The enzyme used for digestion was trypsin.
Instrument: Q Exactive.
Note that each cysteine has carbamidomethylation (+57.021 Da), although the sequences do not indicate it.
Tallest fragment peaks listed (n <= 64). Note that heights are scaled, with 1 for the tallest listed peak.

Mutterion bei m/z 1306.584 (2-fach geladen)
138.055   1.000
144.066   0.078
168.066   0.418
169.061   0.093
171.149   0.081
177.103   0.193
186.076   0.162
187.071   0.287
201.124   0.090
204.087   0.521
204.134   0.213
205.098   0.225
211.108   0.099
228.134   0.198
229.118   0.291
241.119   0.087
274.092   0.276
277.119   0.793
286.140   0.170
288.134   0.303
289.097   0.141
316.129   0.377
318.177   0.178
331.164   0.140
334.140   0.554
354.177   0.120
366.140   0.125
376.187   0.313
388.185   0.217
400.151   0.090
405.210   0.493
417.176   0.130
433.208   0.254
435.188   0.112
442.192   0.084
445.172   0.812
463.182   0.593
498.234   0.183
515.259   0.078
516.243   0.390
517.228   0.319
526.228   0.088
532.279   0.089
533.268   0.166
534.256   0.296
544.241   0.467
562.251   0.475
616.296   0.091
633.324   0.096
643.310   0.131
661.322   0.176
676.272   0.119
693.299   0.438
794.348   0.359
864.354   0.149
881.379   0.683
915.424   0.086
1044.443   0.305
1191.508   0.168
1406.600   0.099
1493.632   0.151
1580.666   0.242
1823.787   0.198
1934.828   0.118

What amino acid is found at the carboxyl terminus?
Residue: lysine (K).

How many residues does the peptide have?
The peptide is 24 residues long.

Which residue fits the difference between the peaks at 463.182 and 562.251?
Observed difference: 99.069. Matching residue: valine (V). Residue mass: 99.068.

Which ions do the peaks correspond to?
169.061,b2-H2O
177.103,GF-CO internal
187.071,b2
201.124,EV-CO internal
204.134,y2
205.098,GF internal
211.108,EV-H2O internal
228.134,VQ internal
229.118,EV internal
277.119,FE internal
289.097,CQ internal
316.129,b3-H2O
318.177,y3
331.164,GSVS internal
334.140,b3
376.187,FEV internal
388.185,y4-NH3
405.210,y4
433.208,GFEV internal
435.188,a4
445.172,b4-H2O
463.182,b4
515.259,y5-H2O
516.243,y5-NH3
526.228,TNFY internal
533.268,y5
534.256,a5
544.241,b5-H2O
562.251,b5
633.324,a6
643.310,b6-H2O
661.322,b6
676.272,y6-NH3
693.299,y6
794.348,y7
864.354,y8-NH3
881.379,y8
915.424,b9-H2O
1044.443,y9
1191.508,y10
1406.600,y12
1493.632,y13
1580.666,y14
1823.787,y17
1934.828,y18-NH3

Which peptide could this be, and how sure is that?
EGFEVVQGSVSSTNFYSTCQSNGK (confidence 99%)

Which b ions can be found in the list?
b2, b3, b4, b5 and b6.

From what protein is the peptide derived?
Complement C1s subcomponent (C1S, A0A9L0SXE9), residues 344 to 367.

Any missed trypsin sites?
It has none.

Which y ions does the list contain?
y2, y3, y4, y5, y6, y7, y8, y9, y10, y12, y13, y14 and y17.